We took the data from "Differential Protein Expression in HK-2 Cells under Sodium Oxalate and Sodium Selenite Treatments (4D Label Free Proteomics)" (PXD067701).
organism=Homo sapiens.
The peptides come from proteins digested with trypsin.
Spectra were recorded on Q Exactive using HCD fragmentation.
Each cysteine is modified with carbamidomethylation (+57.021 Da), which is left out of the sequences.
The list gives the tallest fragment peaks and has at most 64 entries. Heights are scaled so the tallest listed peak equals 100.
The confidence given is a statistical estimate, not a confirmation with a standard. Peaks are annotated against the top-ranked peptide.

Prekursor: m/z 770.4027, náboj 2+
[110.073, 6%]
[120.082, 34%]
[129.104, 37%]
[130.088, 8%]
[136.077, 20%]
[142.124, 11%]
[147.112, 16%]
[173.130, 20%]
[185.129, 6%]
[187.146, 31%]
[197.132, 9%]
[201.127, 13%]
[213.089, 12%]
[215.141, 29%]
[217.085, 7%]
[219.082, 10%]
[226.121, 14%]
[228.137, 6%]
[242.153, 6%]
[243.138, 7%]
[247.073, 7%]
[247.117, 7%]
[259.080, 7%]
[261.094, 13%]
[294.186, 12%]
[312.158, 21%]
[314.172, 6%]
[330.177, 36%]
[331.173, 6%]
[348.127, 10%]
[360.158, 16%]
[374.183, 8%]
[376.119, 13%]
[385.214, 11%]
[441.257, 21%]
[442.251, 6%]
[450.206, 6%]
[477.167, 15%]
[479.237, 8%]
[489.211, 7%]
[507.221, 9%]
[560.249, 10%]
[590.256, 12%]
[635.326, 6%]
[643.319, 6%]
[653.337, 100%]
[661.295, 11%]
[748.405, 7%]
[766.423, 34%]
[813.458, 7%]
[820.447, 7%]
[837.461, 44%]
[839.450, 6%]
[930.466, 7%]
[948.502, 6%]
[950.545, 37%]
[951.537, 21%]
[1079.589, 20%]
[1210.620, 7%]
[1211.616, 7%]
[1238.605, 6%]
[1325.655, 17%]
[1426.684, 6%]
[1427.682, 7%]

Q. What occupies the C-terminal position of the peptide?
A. The residue is lysine (K).

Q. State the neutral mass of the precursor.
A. Subtract 1.00728 from the m/z and multiply the result by 2: 1538.791 Da.

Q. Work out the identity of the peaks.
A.
m/z 147.11: y1 +K
m/z 294.19: y2 +F
m/z 441.26: y3 +F
m/z 653.34: y5 +PD
m/z 766.42: y6 +L
m/z 837.46: y7 +A
m/z 950.55: y8 +L
m/z 1079.59: y9 +E
m/z 1210.62: y10 +M
m/z 1325.66: y11 +D
m/z 215.14: b2 +IT
m/z 590.26: b5 +DME
m/z 129.10: y1-H2O
m/z 130.09: y1-NH3
m/z 635.33: y5-H2O
m/z 748.41: y6-H2O
m/z 197.13: b2-H2O
m/z 312.16: b3-H2O
m/z 187.15: a2
m/z 185.13: internal LA
m/z 213.09: internal PD
m/z 217.09: internal TD
m/z 243.14: internal EL
m/z 261.09: internal ME
m/z 314.17: internal ELA
m/z 348.13: internal TDM
m/z 360.16: internal PDF
m/z 376.12: internal DME
m/z 477.17: internal TDME
m/z 489.21: internal DMEL
m/z 120.08: immonium F
m/z 1211.62: y10 isotope

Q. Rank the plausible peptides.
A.
1. ITDMELALPDFFK | 99%

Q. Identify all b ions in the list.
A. b2 and b5.

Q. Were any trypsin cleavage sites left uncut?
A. The peptide contains none.